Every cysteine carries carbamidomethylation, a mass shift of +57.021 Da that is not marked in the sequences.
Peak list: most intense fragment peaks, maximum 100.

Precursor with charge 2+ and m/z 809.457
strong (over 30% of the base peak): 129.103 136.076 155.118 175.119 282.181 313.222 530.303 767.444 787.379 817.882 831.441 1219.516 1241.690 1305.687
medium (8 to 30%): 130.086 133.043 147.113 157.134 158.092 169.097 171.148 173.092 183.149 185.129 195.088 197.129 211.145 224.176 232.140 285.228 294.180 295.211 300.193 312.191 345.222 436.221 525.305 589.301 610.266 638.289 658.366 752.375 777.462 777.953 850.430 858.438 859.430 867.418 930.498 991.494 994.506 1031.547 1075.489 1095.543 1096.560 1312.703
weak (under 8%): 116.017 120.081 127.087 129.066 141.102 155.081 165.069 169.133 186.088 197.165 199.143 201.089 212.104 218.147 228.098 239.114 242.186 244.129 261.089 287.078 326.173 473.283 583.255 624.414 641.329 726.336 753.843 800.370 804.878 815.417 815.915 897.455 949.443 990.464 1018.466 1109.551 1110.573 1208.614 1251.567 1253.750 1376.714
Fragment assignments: y(1) +K = 147.11; y(2) +A = 218.15; y(4) +AM[+15.9949] = 436.22; y(8) = 831.44; y(9) +Y = 994.51; y(10) +T = 1095.54; y(11) +L = 1208.61; y(12) +P = 1305.69; y(13) +A = 1376.71; b(2) +KL = 242.19; b(3) +A = 313.22; b(6) +PLT = 624.41; b(12) = 1253.75; y(1)-18 = 129.10; y(1)-17 = 130.09; y(6)-17 = 589.30; y(8)-64 = 767.44; y(9)-64 = 930.50; y(10)-64 = 1031.55; y(12)-64 = 1241.69; b(2)-18 = 224.18; b(3)-18 = 295.21; a(3) = 285.23; internal LAP = 282.18; internal PLT-18 = 294.18; internal PLT = 312.19; immonium Y = 136.08
Ranked matches:
* KLAPLTYPQGLAM[+15.9949]AK - very strong, 99%
PTMs: oxidation on M13
Elemental formula: C74H124N18O20S
Theoretical neutral mass: 1616.8960 Da
Protein match: Ras-related C3 botulinum toxin substrate 1 (DPMN_035436, A0A9D4MBW9)
Residues: 133-147
Species: Dreissena polymorpha
Residues the ladder does not order: K1-L2, P8-L11

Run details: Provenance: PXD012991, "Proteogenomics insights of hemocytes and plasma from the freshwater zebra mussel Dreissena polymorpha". The biological source of the sample is Dreissena polymorpha. The digest was prepared with trypsin. The mass spectrometer was Q Exactive.